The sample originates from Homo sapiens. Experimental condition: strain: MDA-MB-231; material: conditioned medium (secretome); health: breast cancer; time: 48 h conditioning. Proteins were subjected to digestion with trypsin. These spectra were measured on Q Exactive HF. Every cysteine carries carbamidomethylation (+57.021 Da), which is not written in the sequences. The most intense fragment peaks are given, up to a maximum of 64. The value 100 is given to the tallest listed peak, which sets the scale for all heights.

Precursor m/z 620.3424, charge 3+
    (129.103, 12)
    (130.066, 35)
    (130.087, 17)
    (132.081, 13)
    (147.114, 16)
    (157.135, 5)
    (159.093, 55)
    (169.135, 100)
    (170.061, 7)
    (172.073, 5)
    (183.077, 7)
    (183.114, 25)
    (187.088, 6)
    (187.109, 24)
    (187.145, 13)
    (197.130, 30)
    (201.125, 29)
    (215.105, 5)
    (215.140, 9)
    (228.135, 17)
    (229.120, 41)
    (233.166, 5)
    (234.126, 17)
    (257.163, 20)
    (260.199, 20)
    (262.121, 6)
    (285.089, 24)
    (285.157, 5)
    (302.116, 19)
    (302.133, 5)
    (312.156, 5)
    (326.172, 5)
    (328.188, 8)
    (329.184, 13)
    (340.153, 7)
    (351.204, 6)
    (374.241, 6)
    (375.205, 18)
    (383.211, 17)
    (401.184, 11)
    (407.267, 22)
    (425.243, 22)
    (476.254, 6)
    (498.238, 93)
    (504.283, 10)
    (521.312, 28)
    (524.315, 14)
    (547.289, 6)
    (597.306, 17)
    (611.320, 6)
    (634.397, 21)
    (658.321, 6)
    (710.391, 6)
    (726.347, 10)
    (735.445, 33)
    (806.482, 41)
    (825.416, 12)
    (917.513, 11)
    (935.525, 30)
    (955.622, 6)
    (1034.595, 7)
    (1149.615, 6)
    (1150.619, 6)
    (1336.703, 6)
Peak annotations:
  129.103 y1-H2O
  130.087 y1-NH3
  147.114 y1
  159.093 immonium W
  169.135 internal VP-CO
  187.109 internal DV-CO
  187.145 internal TL-CO
  197.130 internal VP
  201.125 a2
  215.105 internal DV
  215.140 internal TL
  228.135 internal LN
  229.120 b2
  234.126 internal NF-CO
  260.199 y2
  262.121 internal NF
  302.116 internal WD
  312.156 internal DVP
  328.188 b3
  329.184 internal TLN
  375.205 internal LNF
  383.211 internal PVW
  401.184 internal VWD
  407.267 y3
  425.243 b4
  476.254 internal TLNF
  498.238 internal PVWD
  504.283 y4-NH3
  521.312 y4
  524.315 b5
  597.306 internal PVWDV
  634.397 y5
  710.391 b6
  726.347 internal PVWDVE
  735.445 y6
  806.482 y7
  825.416 b7
  917.513 y8-H2O
  935.525 y8
  1034.595 y9
  1149.615 y10
  1150.619 y10+i
Peptide matches:
* LDVPVWDVEATLNFLK: 99%
Calculated mass: 1857.9877 Da; Matched intensity: 81%; Bond coverage: 14 of 15; Source protein: Sulfhydryl oxidase 1 (QSOX1, O00391); Precursor neutral mass: 1858.005 Da